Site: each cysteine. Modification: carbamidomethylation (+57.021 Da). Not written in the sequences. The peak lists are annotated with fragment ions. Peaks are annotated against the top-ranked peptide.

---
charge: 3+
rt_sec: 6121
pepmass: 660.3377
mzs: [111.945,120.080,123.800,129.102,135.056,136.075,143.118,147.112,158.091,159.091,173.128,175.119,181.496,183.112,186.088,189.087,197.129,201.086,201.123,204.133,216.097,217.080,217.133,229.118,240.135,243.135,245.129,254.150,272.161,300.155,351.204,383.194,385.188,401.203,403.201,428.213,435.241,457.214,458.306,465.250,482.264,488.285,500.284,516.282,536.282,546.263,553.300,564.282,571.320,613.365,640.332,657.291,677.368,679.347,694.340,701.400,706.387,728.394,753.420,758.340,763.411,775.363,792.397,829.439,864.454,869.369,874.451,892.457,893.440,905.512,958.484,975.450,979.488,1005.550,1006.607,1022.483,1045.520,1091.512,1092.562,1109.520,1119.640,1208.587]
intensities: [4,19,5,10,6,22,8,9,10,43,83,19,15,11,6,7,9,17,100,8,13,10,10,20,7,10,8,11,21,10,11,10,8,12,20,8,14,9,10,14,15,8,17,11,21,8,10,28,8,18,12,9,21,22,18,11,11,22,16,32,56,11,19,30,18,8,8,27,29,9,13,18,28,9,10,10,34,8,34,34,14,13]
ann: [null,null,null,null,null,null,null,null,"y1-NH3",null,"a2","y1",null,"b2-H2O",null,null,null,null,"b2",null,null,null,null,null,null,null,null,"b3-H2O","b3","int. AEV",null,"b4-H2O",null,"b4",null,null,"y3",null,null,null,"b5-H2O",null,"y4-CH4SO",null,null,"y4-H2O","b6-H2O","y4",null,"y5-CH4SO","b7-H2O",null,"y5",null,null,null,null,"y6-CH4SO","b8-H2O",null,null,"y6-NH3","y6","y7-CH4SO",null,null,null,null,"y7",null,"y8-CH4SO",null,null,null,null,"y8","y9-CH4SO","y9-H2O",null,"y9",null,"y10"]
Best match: SLAEVASIVSETDIELM(ox)R - 99%
Molecular formula: C83H143N21O32S
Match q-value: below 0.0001
Measured neutral mass: 1977.991 Da
Order taken from the database: S1-L2, V5-I8, L16-M17

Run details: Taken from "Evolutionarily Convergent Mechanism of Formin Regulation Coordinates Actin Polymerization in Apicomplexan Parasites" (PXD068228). Species of origin: Toxoplasma gondii ME49. Conditions of this sample: strain: ME49; extract: in-gel tryptic digest. The proteins were cleaved with trypsin. Spectra were acquired on Orbitrap Eclipse.